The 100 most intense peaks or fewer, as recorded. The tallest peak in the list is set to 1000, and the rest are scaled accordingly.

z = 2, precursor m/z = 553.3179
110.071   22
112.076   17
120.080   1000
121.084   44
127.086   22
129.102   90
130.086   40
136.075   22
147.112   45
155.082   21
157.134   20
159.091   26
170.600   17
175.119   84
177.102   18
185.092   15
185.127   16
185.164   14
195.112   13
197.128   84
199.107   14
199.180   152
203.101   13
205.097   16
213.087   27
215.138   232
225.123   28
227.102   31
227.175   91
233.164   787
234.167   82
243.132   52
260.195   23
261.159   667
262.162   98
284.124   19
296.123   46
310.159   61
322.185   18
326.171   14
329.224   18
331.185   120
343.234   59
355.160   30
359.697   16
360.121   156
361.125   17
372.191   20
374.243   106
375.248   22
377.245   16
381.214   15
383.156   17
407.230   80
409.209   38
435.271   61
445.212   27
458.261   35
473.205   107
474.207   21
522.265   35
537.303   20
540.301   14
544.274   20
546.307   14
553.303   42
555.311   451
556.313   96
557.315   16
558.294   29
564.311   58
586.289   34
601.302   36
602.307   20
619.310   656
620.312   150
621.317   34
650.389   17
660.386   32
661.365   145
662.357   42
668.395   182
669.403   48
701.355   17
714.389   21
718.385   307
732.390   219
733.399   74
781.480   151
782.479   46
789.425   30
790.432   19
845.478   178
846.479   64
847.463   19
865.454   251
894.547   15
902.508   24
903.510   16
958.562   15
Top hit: FLILPDM[Oxidation]LK (99%)
PTMs: oxidation on M7 | Chemical formula: C53H88N10O13S | Precursor error: -3.7 ppm | Explained intensity: 72% | Bond coverage: 7 of 8 | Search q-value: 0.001 | Protein: Small nuclear ribonucleoprotein Sm D3 (SNRPD3, P62318) | Location: 70-78 | Organism: Homo sapiens
Fragment annotation: y1 147.11; y2 260.20; y3 407.23; y5 619.31; y5++ 310.16; y6 732.39; y7 845.48; y8 958.56; b2 261.16; b3 374.24; y1-H2O 129.10; y1-NH3 130.09; y3-CH4SO 343.23; y4-CH4SO 458.26; y5-CH4SO 555.31; y5-H2O 601.30; y6-CH4SO 668.40; y6-H2O 714.39; y7-CH4SO 781.48; a2 233.16; internal PD-CO 185.09; internal LI-CO 199.18; internal PD 213.09; internal LI 227.18; internal LPD 326.17; internal PDM[Oxidation] 360.12; internal LPDM[Oxidation] 473.21; immonium F 120.08; immonium F isotope 121.08; a2 isotope 234.17; b2 isotope 262.16; internal PDM[Oxidation] isotope 361.13; b3 isotope 375.25; internal LPDM[Oxidation] isotope 474.21; y5-CH4SO isotope 556.31; y5-CH4SO 2nd isotope 557.32; y5-H2O isotope 602.31; y5 isotope 620.31; y5 2nd isotope 621.32; y6-CH4SO isotope 669.40; y6 isotope 733.40; y7-CH4SO isotope 782.48; y7 isotope 846.48

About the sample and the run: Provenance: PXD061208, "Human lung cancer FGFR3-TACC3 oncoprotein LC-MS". The sample is from Homo sapiens. RIPA lysis, anti-FLAG M2 bead immunoprecipitation, FASP trypsin digestion; nanoLC (C18, 60 min gradient) on Orbitrap Exploris 480 with FAIMS (-40/-60 V), DDA HCD, label-free. Experimental condition: strain: A549; material: cell lysate immunoprecipitate; genotype: FGFR3 overexpression; extract: anti-FLAG immunoprecipitation. The protease used was trypsin. Fragmentation: HCD; instrument: Orbitrap Exploris 480.